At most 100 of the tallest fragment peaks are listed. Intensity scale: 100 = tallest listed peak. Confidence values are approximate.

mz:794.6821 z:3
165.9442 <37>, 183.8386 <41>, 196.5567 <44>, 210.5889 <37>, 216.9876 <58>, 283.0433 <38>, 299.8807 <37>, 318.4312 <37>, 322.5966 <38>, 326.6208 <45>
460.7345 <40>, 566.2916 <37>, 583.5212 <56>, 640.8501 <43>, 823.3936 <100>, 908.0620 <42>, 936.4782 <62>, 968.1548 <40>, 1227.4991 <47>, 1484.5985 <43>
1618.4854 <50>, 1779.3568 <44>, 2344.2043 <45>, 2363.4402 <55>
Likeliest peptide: NAFAC[Carbamidomethyl]FDEEGTGFIQEDYLR (prob. 0.60); else something unlisted (prob. 0.40)
Precursor neutral mass: 2381.024 Da
Peak assignments: y4 at 566.29, y6 at 823.39, y7 at 936.48

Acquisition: The sample was sourced from Sparus aurata. The sample: material: liver; trial: overcrowding; time: 54 days. Proteins were digested with trypsin. Spectrometer: Q Exactive.